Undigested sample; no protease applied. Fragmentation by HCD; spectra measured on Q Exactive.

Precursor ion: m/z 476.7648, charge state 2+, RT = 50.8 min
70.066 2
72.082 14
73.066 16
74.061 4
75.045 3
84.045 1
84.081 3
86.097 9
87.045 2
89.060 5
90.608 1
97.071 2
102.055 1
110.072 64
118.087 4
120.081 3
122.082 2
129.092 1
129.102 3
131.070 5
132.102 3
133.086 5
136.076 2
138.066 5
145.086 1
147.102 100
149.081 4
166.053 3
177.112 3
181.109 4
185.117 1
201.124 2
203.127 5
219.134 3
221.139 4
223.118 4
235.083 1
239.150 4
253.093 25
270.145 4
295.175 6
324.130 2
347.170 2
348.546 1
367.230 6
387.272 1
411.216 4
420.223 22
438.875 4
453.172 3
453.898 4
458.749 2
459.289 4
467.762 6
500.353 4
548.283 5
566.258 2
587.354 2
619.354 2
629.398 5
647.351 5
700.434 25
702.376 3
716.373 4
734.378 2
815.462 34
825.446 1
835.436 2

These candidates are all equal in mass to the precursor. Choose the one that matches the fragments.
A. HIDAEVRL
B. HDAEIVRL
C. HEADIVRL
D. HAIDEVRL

HDAEIVRL, labeled B. In terms of matched b and y ions, the counts are 7 for A, 11 for B, 7 for C and 5 for D.

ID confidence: confident, 99%
Annotation: y1 = 132.102; y3 = 387.272; y4 = 500.353; y5 = 629.398; y6 = 700.434; y7 = 815.462; b2 = 253.093; b3 = 324.130; b4 = 453.172; b5 = 566.258; b7^2 = 411.216; b2-18 = 235.083; p-18^2 = 467.762; imm. V = 72.082; imm. E-18 = 84.045; imm. L/I = 86.097; imm. E = 102.055; imm. H = 110.072